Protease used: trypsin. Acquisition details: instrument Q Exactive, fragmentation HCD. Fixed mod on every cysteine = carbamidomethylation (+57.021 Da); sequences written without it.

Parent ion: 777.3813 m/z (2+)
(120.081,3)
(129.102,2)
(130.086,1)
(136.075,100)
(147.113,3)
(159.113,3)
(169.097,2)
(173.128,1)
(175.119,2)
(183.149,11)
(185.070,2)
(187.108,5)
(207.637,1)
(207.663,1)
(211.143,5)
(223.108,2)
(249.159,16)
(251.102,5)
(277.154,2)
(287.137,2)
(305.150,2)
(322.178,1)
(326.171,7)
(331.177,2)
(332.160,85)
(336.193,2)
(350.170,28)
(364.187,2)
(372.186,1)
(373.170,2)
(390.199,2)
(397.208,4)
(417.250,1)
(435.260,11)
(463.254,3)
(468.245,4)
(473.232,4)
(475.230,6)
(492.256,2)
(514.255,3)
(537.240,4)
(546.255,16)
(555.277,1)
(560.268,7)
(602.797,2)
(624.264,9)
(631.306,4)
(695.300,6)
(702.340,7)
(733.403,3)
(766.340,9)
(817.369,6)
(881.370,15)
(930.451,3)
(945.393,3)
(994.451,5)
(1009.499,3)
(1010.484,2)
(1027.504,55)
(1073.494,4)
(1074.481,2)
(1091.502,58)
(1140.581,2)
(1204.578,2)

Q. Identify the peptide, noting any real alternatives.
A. VSYIPLDAASM(+15.99)QDK
Confidence: 99%

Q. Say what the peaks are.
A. 129.10 y1-H2O, 130.09 y1-NH3, 136.08 immonium Y, 147.11 y1, 159.11 a2, 169.10 b2-H2O, 183.15 int. IP-CO, 187.11 b2, 211.14 int. IP, 223.11 int. SY-CO, 249.16 int. YI-CO, 251.10 int. SY, 277.15 int. YI, 322.18 a3, 326.17 int. PLD, 332.16 b3-H2O, 350.17 b3, 364.19 int. SYI, 372.19 y3-H2O, 373.17 y3-NH3, 390.20 y3, 397.21 int. PLDA, 435.26 a4, 463.25 b4, 468.25 int. PLDAA, 473.23 y4-CH4SO, 514.26 y10-CH4SO++, 546.26 y10++, 555.28 int. PLDAAS, 560.27 y5-CH4SO, 602.80 y11++, 624.26 y5, 631.31 y6-CH4SO, 695.30 y6, 702.34 y7-CH4SO, 766.34 y7, 817.37 y8-CH4SO, 881.37 y8, 930.45 y9-CH4SO, 994.45 y9, 1027.50 y10-CH4SO, 1073.49 y10-H2O, 1074.48 y10-NH3, 1091.50 y10, 1204.58 y11

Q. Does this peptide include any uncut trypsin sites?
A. No missed cleavages.

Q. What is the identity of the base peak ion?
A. m/z 136.075 is identified as immonium Y, representing the immonium ion of tyrosine.

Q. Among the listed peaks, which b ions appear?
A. b2, b3 and b4.

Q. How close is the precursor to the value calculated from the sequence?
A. Compared with the calculated m/z (777.3794), the error amounts to +2.4 ppm.